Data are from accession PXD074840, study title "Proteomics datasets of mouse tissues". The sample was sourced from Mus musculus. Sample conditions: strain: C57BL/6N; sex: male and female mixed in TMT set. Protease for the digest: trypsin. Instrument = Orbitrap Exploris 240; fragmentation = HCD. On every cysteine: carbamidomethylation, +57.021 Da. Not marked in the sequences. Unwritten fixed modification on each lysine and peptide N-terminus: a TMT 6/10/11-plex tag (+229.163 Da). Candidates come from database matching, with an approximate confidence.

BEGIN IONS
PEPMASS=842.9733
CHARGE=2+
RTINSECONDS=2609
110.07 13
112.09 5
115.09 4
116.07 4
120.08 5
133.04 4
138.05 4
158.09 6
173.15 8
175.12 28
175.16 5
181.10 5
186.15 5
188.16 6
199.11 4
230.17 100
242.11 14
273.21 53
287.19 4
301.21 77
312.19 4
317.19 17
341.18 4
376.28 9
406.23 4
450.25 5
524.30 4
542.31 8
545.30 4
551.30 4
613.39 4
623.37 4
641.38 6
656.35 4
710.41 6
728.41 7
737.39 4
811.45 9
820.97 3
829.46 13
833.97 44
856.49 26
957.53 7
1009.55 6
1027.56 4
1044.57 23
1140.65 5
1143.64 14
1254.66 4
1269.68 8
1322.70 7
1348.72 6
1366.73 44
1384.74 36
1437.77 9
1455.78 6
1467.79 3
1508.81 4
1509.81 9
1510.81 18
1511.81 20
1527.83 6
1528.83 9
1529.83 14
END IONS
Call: AP(ox)QVSTPTLVEAAR
Assignment confidence: 0.75
Precursor neutral mass: 1683.932 Da
Peak identities:
112.09  immonium R-NH3
158.09  y1-NH3
175.12  y1
181.10  TP-H2O internal
199.11  TP internal
230.17  intact tag
242.11  P(ox)Q internal
273.21  a1
301.21  b1
312.19  PTL internal
317.19  y3
341.18  P(ox)QV internal
524.30  b3-H2O
542.31  b3
545.30  y5
613.39  a4
623.37  b4-H2O
641.38  b4
710.41  b5-H2O
728.41  b5
811.45  b6-H2O
829.46  b6
833.97  precursor-H2O^2
856.49  y8
957.53  y9
1009.55  b8-H2O
1027.56  b8
1044.57  y10
1140.65  b9
1143.64  y11
1254.66  y12-NH3
1366.73  y13-H2O
1384.74  y13